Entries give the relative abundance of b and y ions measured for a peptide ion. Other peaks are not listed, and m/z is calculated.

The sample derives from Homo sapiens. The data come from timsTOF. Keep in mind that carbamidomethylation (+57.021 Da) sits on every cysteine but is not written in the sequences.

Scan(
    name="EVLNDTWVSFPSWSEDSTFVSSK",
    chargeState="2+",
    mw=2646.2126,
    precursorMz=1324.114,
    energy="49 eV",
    mass_to_charge=np.array([321.177, 420.245, 567.314, 571.272, 672.320, 755.393, 858.399, 870.420, 957.468, 1044.500, 1086.495, 1191.568, 1288.621, 1359.606, 1456.659, 1690.760]),
    I=np.array([60, 100, 52, 50, 67, 66, 75, 72, 46, 53, 55, 61, 48, 34, 45, 34]),
    assignment=["y3", "y4", "y5", "b5", "b6", "y7", "b7", "y8", "b8", "b9", "y10", "b10", "b11", "y12", "y13", "y15"]
)

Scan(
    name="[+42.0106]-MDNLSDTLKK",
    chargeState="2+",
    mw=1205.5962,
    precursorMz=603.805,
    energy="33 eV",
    mass_to_charge=np.array([275.208, 289.085, 388.292, 403.128, 489.340, 516.212, 603.244, 604.366, 691.398, 804.483, 918.525, 1033.552, 1060.498]),
    I=np.array([48, 66, 53, 45, 28, 37, 85, 19, 81, 53, 100, 43, 70]),
    assignment=["y2", "b2", "y3", "b3", "y4", "b4", "b5", "y5", "y6", "y7", "y8", "y9", "b9"]
)

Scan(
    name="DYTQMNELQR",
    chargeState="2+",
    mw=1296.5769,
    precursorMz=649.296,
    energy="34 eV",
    mass_to_charge=np.array([279.098, 303.178, 380.145, 416.262, 508.204, 545.304, 639.244, 659.347, 753.287, 790.388, 882.330, 918.446, 995.414, 1019.494, 1123.472]),
    I=np.array([13, 16, 11, 49, 13, 39, 6, 100, 12, 69, 8, 46, 10, 36, 5]),
    assignment=["b2", "y2", "b3", "y3", "b4", "y4", "b5", "y5", "b6", "y6", "b7", "y7", "b8", "y8", "b9"]
)

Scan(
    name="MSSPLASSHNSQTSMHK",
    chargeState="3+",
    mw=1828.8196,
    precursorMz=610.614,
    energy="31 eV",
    mass_to_charge=np.array([306.112, 366.179, 415.212, 502.244, 535.246, 550.245, 578.762, 587.286, 603.292, 614.275, 622.278, 657.796, 714.338, 762.865, 806.381, 818.383, 849.897, 932.425, 1012.452, 1069.484, 1156.516, 1243.548, 1314.586, 1415.622]),
    I=np.array([25, 69, 40, 18, 17, 30, 41, 37, 29, 50, 47, 30, 100, 87, 67, 22, 67, 30, 25, 24, 43, 40, 16, 34]),
    assignment=["b3", "y6++", "y3", "y4", "y9++", "b11++", "y10++", "b6", "y5", "b12++", "y11++", "y12++", "y13++", "y14++", "y15++", "y7", "y16++", "y8", "b10", "y9", "y10", "y11", "y12", "b14"]
)

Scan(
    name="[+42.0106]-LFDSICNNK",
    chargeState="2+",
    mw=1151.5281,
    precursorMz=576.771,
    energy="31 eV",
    mass_to_charge=np.array([261.156, 303.170, 375.199, 418.197, 505.229, 535.229, 648.313, 735.345, 850.372, 997.441]),
    I=np.array([52, 31, 25, 60, 75, 66, 38, 100, 95, 44]),
    assignment=["y2", "b2", "y3", "b3", "b4", "y4", "y5", "y6", "y7", "y8"]
)